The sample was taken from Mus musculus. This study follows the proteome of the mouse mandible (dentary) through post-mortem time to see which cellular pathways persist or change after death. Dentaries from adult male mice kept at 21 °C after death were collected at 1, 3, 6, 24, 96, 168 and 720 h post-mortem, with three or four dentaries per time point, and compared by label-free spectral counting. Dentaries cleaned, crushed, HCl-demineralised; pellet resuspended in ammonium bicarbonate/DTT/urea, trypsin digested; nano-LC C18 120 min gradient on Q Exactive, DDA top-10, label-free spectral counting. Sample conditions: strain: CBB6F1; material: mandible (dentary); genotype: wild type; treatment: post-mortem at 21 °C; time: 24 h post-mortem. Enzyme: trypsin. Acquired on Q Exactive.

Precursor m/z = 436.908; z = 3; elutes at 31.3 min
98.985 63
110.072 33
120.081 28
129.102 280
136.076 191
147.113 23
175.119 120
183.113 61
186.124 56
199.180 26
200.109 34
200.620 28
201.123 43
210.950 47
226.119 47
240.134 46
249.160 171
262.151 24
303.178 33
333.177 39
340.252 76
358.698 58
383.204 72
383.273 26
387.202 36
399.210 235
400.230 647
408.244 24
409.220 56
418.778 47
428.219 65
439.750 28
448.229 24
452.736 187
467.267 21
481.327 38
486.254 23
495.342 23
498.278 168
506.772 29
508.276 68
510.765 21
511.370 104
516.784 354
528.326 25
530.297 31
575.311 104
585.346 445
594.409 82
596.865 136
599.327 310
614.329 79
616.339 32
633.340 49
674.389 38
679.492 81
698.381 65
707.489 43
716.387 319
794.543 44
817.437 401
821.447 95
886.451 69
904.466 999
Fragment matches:
175.119	y1
303.178	y2
400.230	y3
200.620	y3²⁺
528.326	y4
585.346	y5
716.387	y6
358.698	y6²⁺
817.437	y7
409.220	y7²⁺
904.466	y8
452.736	y8²⁺
516.784	y9²⁺
383.204	y3-NH3
886.451	y8-H2O
508.276	y9-NH3²⁺
249.160	a2
186.124	int GK
226.119	int PQ
136.076	imm. Y
Assignment: YIKSTMGKPQR
Match confidence: 99%
Mods: none
Molecular formula: C57H97N17O16S
Calculated mass: 1307.7020 Da
Backbone bonds with an ion: 9 of 10
Protein: Large ribosomal subunit protein uL1 (Rpl10a, P53026)
Organism: Mus musculus
Cleavage: one end was not made by the enzyme
Residues the ladder does not order: Y1-I2